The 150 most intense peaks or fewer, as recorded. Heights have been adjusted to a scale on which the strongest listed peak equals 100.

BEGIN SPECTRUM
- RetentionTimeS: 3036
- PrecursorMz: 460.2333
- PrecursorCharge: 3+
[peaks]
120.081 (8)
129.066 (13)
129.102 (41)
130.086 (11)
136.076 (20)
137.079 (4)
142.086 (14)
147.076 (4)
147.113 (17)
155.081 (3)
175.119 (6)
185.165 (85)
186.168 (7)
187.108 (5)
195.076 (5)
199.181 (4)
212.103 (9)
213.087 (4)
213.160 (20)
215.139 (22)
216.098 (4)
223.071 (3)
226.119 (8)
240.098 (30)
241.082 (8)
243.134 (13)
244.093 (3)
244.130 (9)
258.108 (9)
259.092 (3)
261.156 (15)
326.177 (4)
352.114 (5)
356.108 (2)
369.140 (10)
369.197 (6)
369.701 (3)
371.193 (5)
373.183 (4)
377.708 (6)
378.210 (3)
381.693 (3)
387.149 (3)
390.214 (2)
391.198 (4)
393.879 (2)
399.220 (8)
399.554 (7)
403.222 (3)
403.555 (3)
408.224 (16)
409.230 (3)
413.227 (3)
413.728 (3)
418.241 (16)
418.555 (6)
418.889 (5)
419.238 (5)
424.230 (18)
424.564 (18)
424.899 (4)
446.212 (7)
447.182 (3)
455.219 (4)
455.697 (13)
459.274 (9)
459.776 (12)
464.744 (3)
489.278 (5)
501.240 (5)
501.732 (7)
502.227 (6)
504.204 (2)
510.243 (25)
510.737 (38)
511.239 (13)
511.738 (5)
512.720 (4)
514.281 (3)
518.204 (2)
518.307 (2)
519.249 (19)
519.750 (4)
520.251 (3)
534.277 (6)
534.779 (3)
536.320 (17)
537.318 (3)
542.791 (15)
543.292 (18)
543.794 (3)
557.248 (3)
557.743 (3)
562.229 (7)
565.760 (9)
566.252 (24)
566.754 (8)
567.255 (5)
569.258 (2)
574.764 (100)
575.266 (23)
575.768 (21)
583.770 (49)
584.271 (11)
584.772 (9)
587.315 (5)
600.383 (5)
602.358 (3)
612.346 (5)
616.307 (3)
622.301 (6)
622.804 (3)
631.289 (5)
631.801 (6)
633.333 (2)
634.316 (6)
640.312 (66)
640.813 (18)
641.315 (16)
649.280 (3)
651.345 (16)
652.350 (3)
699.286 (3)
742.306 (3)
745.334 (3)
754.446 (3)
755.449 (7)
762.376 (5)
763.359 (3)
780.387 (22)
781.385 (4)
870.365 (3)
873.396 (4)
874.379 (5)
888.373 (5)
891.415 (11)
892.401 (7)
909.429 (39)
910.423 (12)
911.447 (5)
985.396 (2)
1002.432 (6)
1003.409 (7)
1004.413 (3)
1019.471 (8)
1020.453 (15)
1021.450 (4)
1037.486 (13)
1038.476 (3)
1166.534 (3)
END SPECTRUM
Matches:
#1 VLEQEEDKFNK 99%
Elemental formula: C60H95N15O22
Matched intensity: 65%
Protein: Alanine--tRNA ligase (alaS, C0D0N9)
Taxon: [Clostridium] asparagiforme
Residues whose order the peaks leave open: none
Fragment matches:
147.113 → y1 +K
261.156 → y2 +N
408.224 → y3 +F
536.320 → y4 +K
651.345 → y5 +D
326.177 → y5(2+)
780.387 → y6 +E
909.429 → y7 +E
455.219 → y7(2+)
1037.486 → y8 +Q
519.249 → y8(2+)
1166.534 → y9 +E
583.770 → y9(2+)
640.312 → y10(2+) +L
213.160 → b2 +VL
129.102 → y1-18
130.086 → y1-17
244.130 → y2-17
390.214 → y3-18
391.198 → y3-17
518.307 → y4-18
633.333 → y5-18
634.316 → y5-17
762.376 → y6-18
763.359 → y6-17
381.693 → y6-18(2+)
891.415 → y7-18
892.401 → y7-17
446.212 → y7-18(2+)
1019.471 → y8-18
1020.453 → y8-17
510.243 → y8-18(2+)
510.737 → y8-17(2+)
574.764 → y9-18(2+)
631.801 → y10-17(2+)
185.165 → a2
215.139 → internal LE-28
240.098 → internal EQ-18
241.082 → internal EE-18
243.134 → internal LE
258.108 → internal EQ
259.092 → internal EE
369.140 → internal EQE-18
371.193 → internal LEQ
387.149 → internal EQE
120.081 → imm. F
186.168 → a2 M+1
409.230 → y3 M+1
511.239 → y8-17(2+) M+1
511.738 → y8-17(2+) M+2
519.750 → y8(2+) M+1
520.251 → y8(2+) M+2
537.318 → y4 M+1
575.266 → y9-18(2+) M+1
575.768 → y9-18(2+) M+2
584.271 → y9(2+) M+1
584.772 → y9(2+) M+2
640.813 → y10(2+) M+1
641.315 → y10(2+) M+2
652.350 → y5 M+1
781.385 → y6 M+1
1021.450 → y8-17 M+1

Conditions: Conditions of this sample: material: cell lysate; treatment: vehicle (DMSO); time: 4 h. Proteins were cut into peptides with trypsin. The peptides were measured on Orbitrap Fusion.